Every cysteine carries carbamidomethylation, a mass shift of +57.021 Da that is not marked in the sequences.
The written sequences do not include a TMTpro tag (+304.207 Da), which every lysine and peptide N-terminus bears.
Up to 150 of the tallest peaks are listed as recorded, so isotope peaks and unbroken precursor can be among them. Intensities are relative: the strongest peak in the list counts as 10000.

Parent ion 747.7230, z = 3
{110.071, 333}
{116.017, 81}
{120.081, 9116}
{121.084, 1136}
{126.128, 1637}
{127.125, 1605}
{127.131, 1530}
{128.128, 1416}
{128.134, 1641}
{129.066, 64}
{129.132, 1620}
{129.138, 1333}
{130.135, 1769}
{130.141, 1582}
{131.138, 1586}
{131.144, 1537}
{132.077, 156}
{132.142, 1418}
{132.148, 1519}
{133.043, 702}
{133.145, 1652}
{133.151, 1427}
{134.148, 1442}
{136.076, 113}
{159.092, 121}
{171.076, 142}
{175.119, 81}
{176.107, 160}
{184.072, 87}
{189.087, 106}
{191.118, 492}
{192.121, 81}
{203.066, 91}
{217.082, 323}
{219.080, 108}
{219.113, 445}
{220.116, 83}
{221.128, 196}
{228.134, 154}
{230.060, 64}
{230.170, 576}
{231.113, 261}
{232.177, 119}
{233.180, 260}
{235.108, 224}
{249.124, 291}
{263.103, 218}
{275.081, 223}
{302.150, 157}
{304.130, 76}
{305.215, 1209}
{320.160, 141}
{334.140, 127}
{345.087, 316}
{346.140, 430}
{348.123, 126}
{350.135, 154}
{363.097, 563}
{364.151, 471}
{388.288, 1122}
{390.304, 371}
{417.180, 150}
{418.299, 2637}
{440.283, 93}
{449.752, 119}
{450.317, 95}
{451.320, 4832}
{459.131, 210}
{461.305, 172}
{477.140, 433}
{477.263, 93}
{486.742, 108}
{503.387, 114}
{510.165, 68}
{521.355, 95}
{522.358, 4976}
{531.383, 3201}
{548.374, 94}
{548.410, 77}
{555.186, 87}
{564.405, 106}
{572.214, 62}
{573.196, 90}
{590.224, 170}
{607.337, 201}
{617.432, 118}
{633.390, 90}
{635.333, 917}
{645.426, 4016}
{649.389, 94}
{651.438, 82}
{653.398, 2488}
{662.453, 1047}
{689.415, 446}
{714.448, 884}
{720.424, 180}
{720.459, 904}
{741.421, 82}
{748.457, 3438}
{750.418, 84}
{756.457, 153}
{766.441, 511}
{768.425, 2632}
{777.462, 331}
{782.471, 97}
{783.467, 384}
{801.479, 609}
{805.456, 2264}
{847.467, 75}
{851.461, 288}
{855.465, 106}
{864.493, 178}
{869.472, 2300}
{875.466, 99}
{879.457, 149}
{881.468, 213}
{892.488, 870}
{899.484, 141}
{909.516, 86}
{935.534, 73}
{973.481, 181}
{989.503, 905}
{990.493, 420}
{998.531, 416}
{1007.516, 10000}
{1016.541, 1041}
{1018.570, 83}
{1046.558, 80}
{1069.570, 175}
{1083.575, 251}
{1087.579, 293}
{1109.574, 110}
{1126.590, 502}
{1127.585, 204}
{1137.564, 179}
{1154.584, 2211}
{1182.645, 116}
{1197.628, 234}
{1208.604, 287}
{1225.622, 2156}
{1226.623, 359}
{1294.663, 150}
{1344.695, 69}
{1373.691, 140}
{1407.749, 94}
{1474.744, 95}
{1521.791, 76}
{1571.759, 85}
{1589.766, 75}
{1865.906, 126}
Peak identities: 451.320 y1, 522.358 y2, 653.398 y3, 768.425 y4, 869.472 y5, 1016.541 y6, 1087.579 y7, 418.299 b1, 531.383 b2, 645.426 b3, 805.456 b4, 892.488 b5, 1007.516 b6, 1154.584 b7, 1225.622 b8, 750.418 y4-H2O, 851.461 y5-H2O, 998.531 y6-H2O, 1069.570 y7-H2O, 875.466 b5-NH3, 989.503 b6-H2O, 990.493 b6-NH3, 1137.564 b7-NH3, 1208.604 b8-NH3, 390.304 a1, 503.387 a2, 617.432 a3, 777.462 a4, 864.493 a5, 1126.590 a7, 1197.628 a8, 189.087 TD-CO internal, 191.118 FA-CO internal, 203.066 SD internal, 217.082 TD internal, 219.113 FA internal, 221.128 FT-CO internal, 228.134 LN internal, 231.113 FT-H2O internal, 235.108 DF-CO internal, 249.124 FT internal, 263.103 DF internal, 275.081 NC internal, 302.150 AFT-H2O internal, 320.160 AFT internal, 334.140 DFA internal, 345.087 CSD-H2O internal, 346.140 FTD-H2O internal, 348.123 TDM internal, 350.135 SDF internal, 363.097 CSD internal, 364.151 FTD internal, 477.140 NCSD internal, 510.165 CSDF internal, 120.081 imm F, 133.043 imm C(cam), 305.215 intact tag, 126.128 reporter ion, 127.125 reporter ion, 127.131 reporter ion, 128.128 reporter ion, 128.134 reporter ion, 129.132 reporter ion, 129.138 reporter ion, 130.135 reporter ion, 130.141 reporter ion, 131.138 reporter ion, 131.144 reporter ion, 132.142 reporter ion, 132.148 reporter ion, 133.145 reporter ion, 133.151 reporter ion, 134.148 reporter ion, 121.084 imm F 13C, 192.121 FA-CO internal 13C, 220.116 FA internal 13C, 1127.585 a7 13C, 1226.623 b8 13C
Sequences that fit:
* LLNCSDFAFTDMAK 99%
Monoisotopic mass: 2240.1467 Da | Matched intensity: 84% | Bonds covered: 13 of 13 | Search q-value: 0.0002 | From protein: Vacuolar protein sorting-associated protein 33B (Vps33b, Q63616) | Position in protein: 543-556 | Precursor neutral mass: 2240.147 Da | Stretches of unproven order: none

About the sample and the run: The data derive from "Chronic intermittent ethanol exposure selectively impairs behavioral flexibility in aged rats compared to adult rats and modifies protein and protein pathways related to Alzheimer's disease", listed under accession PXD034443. Sample from Rattus norvegicus. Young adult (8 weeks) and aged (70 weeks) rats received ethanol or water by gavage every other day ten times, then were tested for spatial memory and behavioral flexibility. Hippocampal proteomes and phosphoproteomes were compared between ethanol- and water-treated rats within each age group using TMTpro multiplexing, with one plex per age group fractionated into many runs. The sample: material: hippocampus; time: young adult (8 weeks old at start); tmt mix: ethanol gavage and water gavage rats; fraction: 10. The enzyme used for digestion was trypsin. Instrument: Q Exactive HF.